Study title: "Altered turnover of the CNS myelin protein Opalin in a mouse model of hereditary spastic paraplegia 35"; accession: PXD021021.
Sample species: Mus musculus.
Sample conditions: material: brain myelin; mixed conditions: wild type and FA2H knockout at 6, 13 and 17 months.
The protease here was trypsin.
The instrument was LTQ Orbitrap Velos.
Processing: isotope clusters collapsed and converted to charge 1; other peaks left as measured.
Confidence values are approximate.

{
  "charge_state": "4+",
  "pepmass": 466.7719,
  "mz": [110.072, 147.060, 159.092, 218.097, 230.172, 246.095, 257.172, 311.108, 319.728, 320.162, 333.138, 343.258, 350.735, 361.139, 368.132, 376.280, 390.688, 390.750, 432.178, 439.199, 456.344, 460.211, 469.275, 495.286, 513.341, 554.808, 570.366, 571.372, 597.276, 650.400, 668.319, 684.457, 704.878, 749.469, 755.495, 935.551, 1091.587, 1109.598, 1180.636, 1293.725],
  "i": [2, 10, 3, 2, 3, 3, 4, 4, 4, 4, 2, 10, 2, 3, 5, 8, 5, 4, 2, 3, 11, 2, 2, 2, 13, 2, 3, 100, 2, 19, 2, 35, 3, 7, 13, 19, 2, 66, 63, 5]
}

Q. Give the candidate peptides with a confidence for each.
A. (+229.16)-ILDIAC(+71.04)WVHHK(+229.16) [0.99]

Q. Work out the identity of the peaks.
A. 376.280 y(1); 513.341 y(2); 257.172 y(2)++; 650.400 y(3); 749.469 y(4); 935.551 y(5); 1109.598 y(6); 1180.636 y(7); 1293.725 y(8); 704.878 y(9)++; 343.258 b(1); 456.344 b(2); 571.372 b(3); 684.457 b(4); 755.495 b(5); 218.097 internal AC(+71.04)-CO; 246.095 internal AC(+71.04); 361.139 internal C(+71.04)W; 432.178 internal AC(+71.04)W; 110.072 H immonium; 159.092 W immonium; 230.172 cleaved tag

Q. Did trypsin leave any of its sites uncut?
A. No, none.

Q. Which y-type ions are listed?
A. y1, y2, y3, y4, y5, y6, y7, y8 and y9.